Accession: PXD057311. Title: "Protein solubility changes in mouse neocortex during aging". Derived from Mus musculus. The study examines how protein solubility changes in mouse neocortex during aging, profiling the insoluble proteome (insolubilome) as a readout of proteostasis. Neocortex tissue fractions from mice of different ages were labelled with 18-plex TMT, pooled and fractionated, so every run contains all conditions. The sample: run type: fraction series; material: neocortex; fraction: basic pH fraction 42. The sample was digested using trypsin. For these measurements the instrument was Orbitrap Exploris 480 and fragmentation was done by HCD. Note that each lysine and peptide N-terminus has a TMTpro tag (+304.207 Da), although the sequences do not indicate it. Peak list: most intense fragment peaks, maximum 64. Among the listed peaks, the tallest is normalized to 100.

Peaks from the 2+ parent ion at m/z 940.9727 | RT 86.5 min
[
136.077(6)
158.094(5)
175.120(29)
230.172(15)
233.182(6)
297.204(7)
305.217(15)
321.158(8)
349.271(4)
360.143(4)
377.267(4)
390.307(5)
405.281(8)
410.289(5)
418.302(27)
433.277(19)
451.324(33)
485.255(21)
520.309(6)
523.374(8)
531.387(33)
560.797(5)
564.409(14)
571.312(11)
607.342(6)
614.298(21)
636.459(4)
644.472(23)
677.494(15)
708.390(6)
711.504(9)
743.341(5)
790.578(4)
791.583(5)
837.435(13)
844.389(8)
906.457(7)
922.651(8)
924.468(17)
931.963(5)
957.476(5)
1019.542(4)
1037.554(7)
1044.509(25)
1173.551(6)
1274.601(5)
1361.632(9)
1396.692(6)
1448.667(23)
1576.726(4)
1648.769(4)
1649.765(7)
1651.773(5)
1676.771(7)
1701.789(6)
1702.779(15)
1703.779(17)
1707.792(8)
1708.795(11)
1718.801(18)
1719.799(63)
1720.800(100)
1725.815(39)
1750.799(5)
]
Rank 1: QSSTESITEEFYR 99%
Theoretical neutral mass: 1879.9124 Da; Precursor mass error: +9.8 ppm; Cleavages seen: 11 of 12; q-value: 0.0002; Protein match: A-kinase anchor protein SPHKAP (Sphkap, Q6NSW3); Protein's organism: Mus musculus; Neutral mass: 1879.931 Da; Order not fixed by the main ion series: F11-Y12
Assigned peaks:
- 175.120: y1
- 485.255: y3
- 614.298: y4
- 743.341: y5
- 844.389: y6
- 957.476: y7
- 1044.509: y8
- 1173.551: y9
- 1274.601: y10
- 1361.632: y11
- 1448.667: y12
- 433.277: b1
- 520.309: b2
- 607.342: b3
- 708.390: b4
- 837.435: b5
- 924.468: b6
- 1037.554: b7
- 1396.692: b10
- 158.094: y1-NH3
- 321.158: y2-NH3
- 906.457: b6-H2O
- 1019.542: b7-H2O
- 405.281: a1
- 931.963: parent-H2O 2+
- 360.143: internal TEE
- 136.077: imm(Y)
- 305.217: tag ion